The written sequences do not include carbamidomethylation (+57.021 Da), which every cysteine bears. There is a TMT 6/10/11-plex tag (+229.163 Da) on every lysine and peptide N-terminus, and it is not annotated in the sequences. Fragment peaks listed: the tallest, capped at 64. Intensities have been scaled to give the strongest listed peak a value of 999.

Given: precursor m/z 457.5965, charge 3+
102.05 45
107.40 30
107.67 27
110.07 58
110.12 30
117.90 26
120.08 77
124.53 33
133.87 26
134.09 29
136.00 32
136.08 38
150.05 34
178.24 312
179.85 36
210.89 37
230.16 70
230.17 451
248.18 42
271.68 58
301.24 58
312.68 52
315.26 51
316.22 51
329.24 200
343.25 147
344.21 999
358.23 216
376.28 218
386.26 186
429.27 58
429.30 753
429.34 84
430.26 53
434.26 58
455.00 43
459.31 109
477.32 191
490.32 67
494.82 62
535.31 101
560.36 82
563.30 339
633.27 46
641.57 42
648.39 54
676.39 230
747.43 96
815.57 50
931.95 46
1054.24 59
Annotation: 376.28: y1 +K, 477.32: y2 +T, 312.68: y3^2 +M[Oxidation], 434.26: b2 +FG, 563.30: b3 +E, 676.39: b4 +L, 747.43: b5 +A, 459.31: y2-18, 230.16: y2-18^2, 560.36: y3-64, 535.31: a3, 648.39: a4, 102.05: imm E, 120.08: imm F, 230.17: tag ion
Best match: FGELAM[Oxidation]TK (prob. 99%)
Calculated monoisotopic mass: 1369.7681 Da
Mass error: -0.3 ppm
Matched intensity: 35%
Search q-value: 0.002
Order not shown by the fragments: F1-G2

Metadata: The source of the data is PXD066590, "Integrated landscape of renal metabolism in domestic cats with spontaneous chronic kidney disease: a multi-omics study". Sample: Felis catus. Peptides were produced with trypsin as the protease. For these measurements the instrument was Orbitrap Fusion Lumos.